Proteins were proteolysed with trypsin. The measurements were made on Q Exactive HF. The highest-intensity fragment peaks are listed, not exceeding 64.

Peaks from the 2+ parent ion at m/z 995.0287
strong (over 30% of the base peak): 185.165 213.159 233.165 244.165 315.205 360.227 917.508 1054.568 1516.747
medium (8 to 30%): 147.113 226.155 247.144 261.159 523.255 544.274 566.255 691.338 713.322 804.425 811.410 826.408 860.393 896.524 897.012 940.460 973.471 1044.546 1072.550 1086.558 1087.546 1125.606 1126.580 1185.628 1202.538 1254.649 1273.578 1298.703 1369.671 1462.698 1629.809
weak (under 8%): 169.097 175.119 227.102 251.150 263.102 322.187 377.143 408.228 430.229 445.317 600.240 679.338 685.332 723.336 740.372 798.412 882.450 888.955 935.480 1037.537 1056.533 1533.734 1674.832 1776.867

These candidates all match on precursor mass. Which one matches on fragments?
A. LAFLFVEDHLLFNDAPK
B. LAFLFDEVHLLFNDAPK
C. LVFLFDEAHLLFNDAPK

Candidate C. b and y ions matched to peaks: 14 for A, 14 for B and 24 for C.

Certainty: 0.99
Annotated peaks: y1 (147.113); int. AP (169.097); a2 (185.165); b2 (213.159); y2-18 (226.155); int. FL-28 (233.165); y2 (244.165); int. VF (247.144); int. HL (251.150); int. FL (261.159); int. FD (263.102); y3 (315.205); int. AHL (322.187); b3 (360.227); int. FND (377.143); int. FLF (408.228); y4 (430.229); int. FLFD (523.255); y5 (544.274); y12(2+) (685.332); y6 (691.338); y7 (804.425); y15(2+) (888.955); y8 (917.508); b8 (935.480); y9-17 (1037.537); a9 (1044.546); y9 (1054.568); b9 (1072.550); y10 (1125.606); b10 (1185.628); y11 (1254.649); b11 (1298.703); y12 (1369.671); y13 (1516.747); y14 (1629.809); b14 (1674.832); y15 (1776.867)